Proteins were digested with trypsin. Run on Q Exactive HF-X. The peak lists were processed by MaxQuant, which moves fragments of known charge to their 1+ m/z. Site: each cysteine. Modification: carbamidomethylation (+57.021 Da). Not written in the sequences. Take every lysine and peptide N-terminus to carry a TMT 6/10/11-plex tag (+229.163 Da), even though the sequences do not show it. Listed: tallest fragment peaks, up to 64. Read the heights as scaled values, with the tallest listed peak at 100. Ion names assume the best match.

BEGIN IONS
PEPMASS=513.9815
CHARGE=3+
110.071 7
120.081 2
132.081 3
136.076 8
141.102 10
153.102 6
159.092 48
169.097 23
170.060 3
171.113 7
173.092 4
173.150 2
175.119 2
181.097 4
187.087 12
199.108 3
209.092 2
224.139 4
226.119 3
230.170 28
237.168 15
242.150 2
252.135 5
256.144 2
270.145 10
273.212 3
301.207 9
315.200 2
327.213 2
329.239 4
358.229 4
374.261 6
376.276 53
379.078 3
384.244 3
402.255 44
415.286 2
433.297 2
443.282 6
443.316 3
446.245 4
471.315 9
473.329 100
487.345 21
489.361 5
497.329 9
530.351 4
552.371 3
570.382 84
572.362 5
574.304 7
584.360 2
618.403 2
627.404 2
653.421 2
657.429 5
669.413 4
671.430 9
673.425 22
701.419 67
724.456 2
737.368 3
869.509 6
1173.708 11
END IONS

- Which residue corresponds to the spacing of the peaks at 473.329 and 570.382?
  That is a gap of 97.053, so it matches proline (P) (residue mass 97.053).

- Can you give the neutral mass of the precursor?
  With 1.00728 as the proton mass, (m/z − 1.00728) × 3 = 1538.923 Da.

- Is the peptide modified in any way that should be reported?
  No modification to report.

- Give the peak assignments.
  376.28 is y1+ +K | 473.33 is y2+ +P | 237.17 is y2++ | 570.38 is y3+ +P | 671.43 is y4+ +T | 301.21 is b1+ +A | 402.26 is b2+ +T | 701.42 is b4+ +LW | 869.51 is b6+ +PA | 552.37 is y3-H2O+ | 653.42 is y4-H2O+ | 327.21 is y4-H2O++ | 724.46 is y5-H2O+ | 384.24 is b2-H2O+ | 497.33 is b3-H2O+ | 273.21 is a1+ | 374.26 is a2+ | 487.35 is a3+ | 673.43 is a4+ | 141.10 is internal PA-CO | 169.10 is internal PA | 171.11 is internal TP-CO | 173.09 is internal AT | 181.10 is internal TP-H2O | 199.11 is internal TP | 252.14 is internal PAT-H2O | 270.15 is internal PAT | 159.09 is imm(W) | 230.17 is intact tag

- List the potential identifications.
  ATLWPATPPK (99%)

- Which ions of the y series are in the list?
  y1, y2, y3 and y4.